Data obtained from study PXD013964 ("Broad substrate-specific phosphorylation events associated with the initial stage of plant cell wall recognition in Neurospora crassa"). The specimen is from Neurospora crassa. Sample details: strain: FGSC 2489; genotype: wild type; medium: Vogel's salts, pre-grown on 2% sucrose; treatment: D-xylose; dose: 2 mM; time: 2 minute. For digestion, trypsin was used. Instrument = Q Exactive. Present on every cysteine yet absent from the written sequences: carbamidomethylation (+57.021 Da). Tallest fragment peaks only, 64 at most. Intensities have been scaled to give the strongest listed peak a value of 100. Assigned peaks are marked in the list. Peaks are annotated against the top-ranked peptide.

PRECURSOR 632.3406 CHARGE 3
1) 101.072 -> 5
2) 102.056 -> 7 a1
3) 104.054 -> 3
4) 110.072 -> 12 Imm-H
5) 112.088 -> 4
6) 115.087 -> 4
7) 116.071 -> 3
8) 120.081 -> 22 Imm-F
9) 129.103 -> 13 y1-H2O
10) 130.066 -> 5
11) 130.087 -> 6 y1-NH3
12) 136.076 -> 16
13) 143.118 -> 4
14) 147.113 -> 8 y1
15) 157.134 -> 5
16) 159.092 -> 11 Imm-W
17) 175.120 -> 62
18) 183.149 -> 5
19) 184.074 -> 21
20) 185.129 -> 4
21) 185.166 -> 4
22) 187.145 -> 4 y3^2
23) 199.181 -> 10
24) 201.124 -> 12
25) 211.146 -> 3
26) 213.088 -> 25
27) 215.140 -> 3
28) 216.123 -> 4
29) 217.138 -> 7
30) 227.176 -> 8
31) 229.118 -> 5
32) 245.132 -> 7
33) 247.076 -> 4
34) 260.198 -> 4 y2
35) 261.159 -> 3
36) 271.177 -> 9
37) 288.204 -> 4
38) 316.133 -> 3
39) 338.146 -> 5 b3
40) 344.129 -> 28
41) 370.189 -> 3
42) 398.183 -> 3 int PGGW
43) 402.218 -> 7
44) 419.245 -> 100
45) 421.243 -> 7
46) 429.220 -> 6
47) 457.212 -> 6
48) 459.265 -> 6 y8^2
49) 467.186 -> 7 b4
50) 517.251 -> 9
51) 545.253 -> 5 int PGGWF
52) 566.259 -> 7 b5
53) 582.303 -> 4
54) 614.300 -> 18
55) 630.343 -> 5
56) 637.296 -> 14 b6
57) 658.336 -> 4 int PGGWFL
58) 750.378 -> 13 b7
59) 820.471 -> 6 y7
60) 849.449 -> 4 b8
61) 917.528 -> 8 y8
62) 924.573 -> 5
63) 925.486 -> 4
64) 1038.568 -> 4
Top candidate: EAHEVALVEPGGWFLLK, probability 0.98
Error: +0.6 ppm
Matched intensity: 27%
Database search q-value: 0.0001
Species: Neurospora crassa
Precursor neutral mass: 1894.000 Da